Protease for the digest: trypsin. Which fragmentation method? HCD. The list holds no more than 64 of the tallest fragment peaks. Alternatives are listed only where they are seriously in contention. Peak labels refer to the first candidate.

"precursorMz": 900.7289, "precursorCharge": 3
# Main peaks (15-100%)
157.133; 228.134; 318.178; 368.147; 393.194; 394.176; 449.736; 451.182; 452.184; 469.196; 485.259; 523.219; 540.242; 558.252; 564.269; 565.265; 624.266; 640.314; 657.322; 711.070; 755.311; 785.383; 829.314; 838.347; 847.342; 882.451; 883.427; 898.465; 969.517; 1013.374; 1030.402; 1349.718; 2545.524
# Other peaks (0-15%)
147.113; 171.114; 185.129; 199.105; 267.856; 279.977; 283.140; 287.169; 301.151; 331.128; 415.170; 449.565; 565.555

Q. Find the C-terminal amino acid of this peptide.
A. Lysine, symbol K.

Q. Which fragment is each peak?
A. 147.113 -> y1 | 394.176 -> y3 | 523.219 -> y4 | 624.266 -> y5 | 755.311 -> y6 | 1030.402 -> y8 | 199.105 -> b2 | 558.252 -> b7 | 657.322 -> b8 | 785.383 -> b9 | 898.465 -> b10 | 838.347 -> y7-CH4SO | 1013.374 -> y8-NH3 | 540.242 -> b7-H2O | 171.114 -> a2 | 157.133 -> internal LA-CO | 185.129 -> internal LA | 228.134 -> internal VQ | 331.128 -> internal TND

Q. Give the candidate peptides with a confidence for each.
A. TPSGGSAVQLAETNDLEQM[+15.9949]MTEC[+57.0215]SK
How sure: 95%

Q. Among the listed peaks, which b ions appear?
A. b2, b7, b8, b9 and b10.